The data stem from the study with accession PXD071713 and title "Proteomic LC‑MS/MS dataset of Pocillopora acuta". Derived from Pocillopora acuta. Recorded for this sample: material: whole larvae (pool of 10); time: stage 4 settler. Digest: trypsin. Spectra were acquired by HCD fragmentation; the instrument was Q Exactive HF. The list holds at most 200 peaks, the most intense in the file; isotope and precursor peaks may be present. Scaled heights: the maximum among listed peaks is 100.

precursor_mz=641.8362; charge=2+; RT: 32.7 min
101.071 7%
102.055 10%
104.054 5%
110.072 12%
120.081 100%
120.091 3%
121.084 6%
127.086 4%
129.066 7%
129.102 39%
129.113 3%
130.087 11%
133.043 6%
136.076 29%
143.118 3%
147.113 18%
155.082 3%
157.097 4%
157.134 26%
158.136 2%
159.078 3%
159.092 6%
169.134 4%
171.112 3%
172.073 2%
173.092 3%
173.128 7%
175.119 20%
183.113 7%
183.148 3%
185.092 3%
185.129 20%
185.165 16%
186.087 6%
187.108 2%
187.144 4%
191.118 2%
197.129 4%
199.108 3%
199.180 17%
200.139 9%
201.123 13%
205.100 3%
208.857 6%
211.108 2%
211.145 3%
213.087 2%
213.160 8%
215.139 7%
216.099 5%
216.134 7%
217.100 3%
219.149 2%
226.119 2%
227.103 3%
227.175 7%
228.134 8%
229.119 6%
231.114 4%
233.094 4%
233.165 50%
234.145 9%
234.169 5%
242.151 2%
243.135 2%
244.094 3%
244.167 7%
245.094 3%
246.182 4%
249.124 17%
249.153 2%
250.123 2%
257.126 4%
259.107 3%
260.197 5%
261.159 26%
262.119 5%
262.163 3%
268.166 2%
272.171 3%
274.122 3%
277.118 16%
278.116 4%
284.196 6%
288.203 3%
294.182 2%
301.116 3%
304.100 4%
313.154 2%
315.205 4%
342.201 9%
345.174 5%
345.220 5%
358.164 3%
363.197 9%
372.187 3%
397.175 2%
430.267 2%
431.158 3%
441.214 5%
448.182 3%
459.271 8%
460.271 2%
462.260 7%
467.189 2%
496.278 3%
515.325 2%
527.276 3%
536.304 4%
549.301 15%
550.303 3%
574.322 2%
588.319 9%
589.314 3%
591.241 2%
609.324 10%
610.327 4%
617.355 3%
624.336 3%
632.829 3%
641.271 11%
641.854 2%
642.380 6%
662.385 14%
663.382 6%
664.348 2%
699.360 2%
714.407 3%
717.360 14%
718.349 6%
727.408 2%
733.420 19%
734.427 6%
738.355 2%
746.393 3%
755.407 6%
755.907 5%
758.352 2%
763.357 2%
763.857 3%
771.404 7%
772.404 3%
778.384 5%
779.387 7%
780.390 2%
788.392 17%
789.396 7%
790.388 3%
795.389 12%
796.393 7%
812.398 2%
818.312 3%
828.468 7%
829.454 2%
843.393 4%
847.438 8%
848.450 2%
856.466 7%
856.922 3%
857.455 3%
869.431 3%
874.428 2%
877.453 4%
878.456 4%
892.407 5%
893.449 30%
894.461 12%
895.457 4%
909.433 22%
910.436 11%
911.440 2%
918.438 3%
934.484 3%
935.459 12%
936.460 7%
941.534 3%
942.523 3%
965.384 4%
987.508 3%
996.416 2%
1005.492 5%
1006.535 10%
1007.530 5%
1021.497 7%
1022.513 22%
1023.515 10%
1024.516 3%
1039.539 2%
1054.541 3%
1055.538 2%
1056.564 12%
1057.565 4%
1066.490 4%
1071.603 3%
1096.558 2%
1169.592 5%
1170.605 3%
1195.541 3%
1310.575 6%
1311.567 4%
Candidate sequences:
- LFINGEFVESK (confidence 99%)
Modified residues: none | Chemical formula: C60H91N13O18 | Monoisotopic mass: 1281.6605 Da | Error: -2.1 ppm | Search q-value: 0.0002
Ion assignments: y1 (147.113), y2 (234.145), y4 (462.260), y5 (609.324), y7 (795.389), y8 (909.433), y9 (1022.513), y10 (1169.592), b2 (261.159), y1-H2O (129.102), y1-NH3 (130.087), y2-H2O (216.134), y3-H2O (345.174), y8-NH3 (892.407), y9-NH3 (1005.492), a2 (233.165), prec-H2O²⁺ (632.829), NGE internal (301.116), NGEF internal (448.182), E immonium (102.055), F immonium (120.081), F immonium M+1 (121.084), a2 M+1 (234.169), b2 M+1 (262.163), y5 M+1 (610.327), y7 M+1 (796.393), y8 M+1 (910.436), y8 M+2 (911.440), y9 M+1 (1023.515), y9 M+2 (1024.516), y10 M+1 (1170.605)
Probably mixed in: AGDDDKDTFLTEDELIK, charge 3, m/z 642.31; its peaks: b2 (129.066), b3 (244.094), y2 (260.197), y5 (617.355), y6 (746.393), b8 (818.312), y7 (847.438), b9 (965.384)